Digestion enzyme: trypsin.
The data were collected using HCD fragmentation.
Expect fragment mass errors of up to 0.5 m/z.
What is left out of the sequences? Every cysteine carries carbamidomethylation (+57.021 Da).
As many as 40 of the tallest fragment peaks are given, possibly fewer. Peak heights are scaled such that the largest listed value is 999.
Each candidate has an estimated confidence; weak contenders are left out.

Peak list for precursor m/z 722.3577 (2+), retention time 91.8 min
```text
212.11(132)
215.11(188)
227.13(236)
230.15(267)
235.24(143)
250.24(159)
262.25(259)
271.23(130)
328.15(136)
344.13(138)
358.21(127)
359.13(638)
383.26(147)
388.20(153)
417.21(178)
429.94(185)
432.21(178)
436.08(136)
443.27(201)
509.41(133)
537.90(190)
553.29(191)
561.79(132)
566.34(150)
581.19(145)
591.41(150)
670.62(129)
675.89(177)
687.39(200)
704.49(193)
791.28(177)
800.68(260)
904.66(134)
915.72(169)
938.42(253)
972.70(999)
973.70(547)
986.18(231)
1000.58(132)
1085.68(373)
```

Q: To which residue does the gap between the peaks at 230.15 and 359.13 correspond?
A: The interval measures 128.98 and matches glutamate (E), residue mass 129.04.

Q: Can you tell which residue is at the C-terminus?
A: Arginine, symbol R.

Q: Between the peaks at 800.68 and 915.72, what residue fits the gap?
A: It works out to 115.04, which fits aspartate (D) (residue mass 115.03).

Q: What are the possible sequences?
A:
1. NDEIGDLAQALER [0.99]

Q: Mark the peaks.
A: 212.11 -> b_2-H2O, 230.15 -> b_2, 359.13 -> b_3, 417.21 -> y_3, 687.39 -> y_6, 800.68 -> y_7, 915.72 -> y_8, 938.42 -> b_9-H2O, 972.70 -> y_9, 973.70 -> y_9 isotope, 1085.68 -> y_10

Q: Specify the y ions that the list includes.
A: y3, y6, y7, y8, y9 and y10.

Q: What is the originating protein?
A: histidine kinase (DR_1829, Q9RTD6), residues 503 to 515.

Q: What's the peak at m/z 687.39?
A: That's y_6 at m/z 687.39, in other words the last 6 residues (AQALER), charge 1+.